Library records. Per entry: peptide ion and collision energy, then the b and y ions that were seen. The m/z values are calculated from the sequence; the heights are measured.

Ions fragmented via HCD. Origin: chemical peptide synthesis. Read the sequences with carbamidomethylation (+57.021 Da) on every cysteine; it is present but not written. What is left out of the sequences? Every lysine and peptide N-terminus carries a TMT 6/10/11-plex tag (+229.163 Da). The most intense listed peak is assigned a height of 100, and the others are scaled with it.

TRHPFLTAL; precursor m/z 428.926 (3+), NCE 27
132.102, 43 = y1
203.139, 15 = y2
304.187, 1 = y3
312.693, 4 = b3(2+)
361.219, 2 = b4(2+)
434.753, 22 = b5(2+)
487.319, 1 = b2
491.295, 34 = b6(2+)
541.819, 92 = b7(2+)
564.339, 4 = y5
577.338, 100 = b8(2+)

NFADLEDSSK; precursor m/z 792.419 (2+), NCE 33
344.213, 74 = b1
376.276, 31 = y1
491.282, 41 = b2
550.340, 100 = y3
562.319, 26 = b3
665.367, 28 = y4
677.346, 93 = b4
790.430, 16 = b5
794.409, 20 = y5
907.493, 41 = y6
919.472, 15 = b6
1022.520, 14 = y7
1034.499, 35 = b7
1093.557, 16 = y8
1121.531, 5 = b8
1208.563, 4 = b9
1240.626, 10 = y9

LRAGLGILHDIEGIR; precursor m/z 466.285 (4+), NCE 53
175.119, 72 = y1
250.181, 12 = b2(2+)
288.203, 4 = y2
314.211, 20 = b4(2+)
343.254, 20 = b1
345.224, 44 = y3
370.753, 12 = b5(2+)
399.263, 100 = b6(2+)
455.805, 28 = b7(2+)
474.267, 20 = y4
499.355, 8 = b2
512.347, 8 = b8(2+)
587.351, 20 = y5
627.414, 4 = b4
702.378, 12 = y6
740.498, 8 = b5
797.519, 32 = b6
910.604, 8 = b7

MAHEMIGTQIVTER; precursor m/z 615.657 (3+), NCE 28
175.119, 4 = y1
285.157, 20 = b3(2+)
304.162, 2 = y2
349.678, 100 = b4(2+)
373.214, 1 = y6(2+)
405.209, 8 = y3
415.199, 81 = b5(2+)
423.738, 2 = y7(2+)
432.248, 5 = b2
471.741, 26 = b6(2+)
500.251, 17 = b7(2+)
504.278, 18 = y4
508.790, 2 = y9(2+)
550.775, 5 = b8(2+)
569.307, 15 = b3
614.804, 13 = b9(2+)
617.362, 18 = y5
671.346, 6 = b10(2+)
698.349, 10 = b4
720.881, 2 = b11(2+)
745.420, 13 = y6
829.390, 9 = b5
846.468, 11 = y7
903.489, 59 = y8
942.474, 3 = b6
999.495, 2 = b7
1016.573, 18 = y9
1147.614, 8 = y10
1276.657, 2 = y11

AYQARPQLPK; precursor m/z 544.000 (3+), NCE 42
237.168, 8 = y2(2+)
301.207, 25 = b1
376.276, 26 = y1
406.266, 2 = y5(2+)
410.237, 15 = b5(2+)
458.764, 1 = b6(2+)
464.271, 24 = b2
473.328, 100 = y2
484.316, 2 = y6(2+)
519.835, 3 = y7(2+)
522.793, 7 = b7(2+)
579.335, 3 = b8(2+)
583.864, 4 = y8(2+)
586.413, 12 = y3
592.329, 28 = b3
627.861, 2 = b9(2+)
663.366, 13 = b4
665.396, 8 = y9(2+)
714.471, 2 = y4
811.524, 16 = y5
819.467, 1 = b5
1044.579, 1 = b7
1157.663, 1 = b8

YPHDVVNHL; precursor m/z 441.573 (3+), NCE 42
132.102, 2 = y1
269.161, 13 = y2
314.176, 29 = b3(2+)
371.690, 100 = b4(2+)
383.204, 4 = y3
393.234, 93 = b1
421.224, 9 = b5(2+)
482.272, 1 = y4
490.286, 18 = b2
627.345, 3 = b3
742.372, 6 = b4
841.441, 1 = b5

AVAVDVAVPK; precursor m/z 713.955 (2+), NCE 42
301.207, 43 = b1
376.276, 14 = y1
400.276, 33 = b2
471.313, 34 = b3
473.328, 100 = y2
570.381, 12 = b4
572.397, 6 = y3
643.434, 4 = y4
685.408, 49 = b5
742.502, 3 = y5
784.477, 19 = b6
855.514, 22 = b7
857.529, 2 = y6
954.582, 4 = b8

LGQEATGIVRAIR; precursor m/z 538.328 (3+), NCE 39
175.119, 100 = y1
288.203, 5 = y2
307.708, 3 = y5(2+)
343.254, 28 = b1
359.240, 19 = y3
364.250, 3 = y6(2+)
392.761, 7 = y7(2+)
400.276, 25 = b2
443.285, 4 = y8(2+)
478.804, 38 = y9(2+)
528.334, 61 = b3
543.325, 5 = y10(2+)
607.354, 7 = y11(2+)
627.872, 21 = b10(2+)
635.865, 35 = y12(2+)
657.377, 74 = b4
663.391, 18 = b11(2+)
719.933, 21 = b12(2+)
728.414, 78 = b5
784.515, 4 = y7
829.462, 6 = b6
885.563, 3 = y8
886.483, 15 = b7
956.600, 2 = y9
999.567, 3 = b8
1254.737, 5 = b10

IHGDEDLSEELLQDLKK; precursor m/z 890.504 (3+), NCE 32
343.254, 73 = b1
376.276, 54 = y1
423.812, 100 = y3(2+)
448.719, 15 = b6(2+)
480.313, 23 = b2
481.326, 15 = y4(2+)
505.261, 10 = b7(2+)
537.335, 7 = b3
545.355, 20 = y5(2+)
601.897, 11 = y6(2+)
613.299, 17 = b9(2+)
652.362, 37 = b4
658.439, 13 = y7(2+)
677.820, 67 = b10(2+)
722.961, 14 = y8(2+)
733.534, 16 = y2
734.362, 22 = b11(2+)
830.998, 16 = y10(2+)
846.618, 18 = y3
887.540, 36 = y11(2+)
896.431, 32 = b6
961.645, 17 = y4
1009.575, 24 = y13(2+)
1089.703, 19 = y5
1095.599, 26 = y15(2+)
1147.618, 11 = b16(2+)
1164.128, 30 = y16(2+)
1202.787, 10 = y6

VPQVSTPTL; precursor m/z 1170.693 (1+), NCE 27
329.239, 52 = b1
330.202, 9 = y3
426.291, 3 = b2
431.250, 4 = y4
554.350, 17 = b3
617.350, 3 = y6
653.418, 42 = b4
740.450, 31 = b5
841.498, 100 = b6
842.462, 98 = y8
1039.599, 10 = b8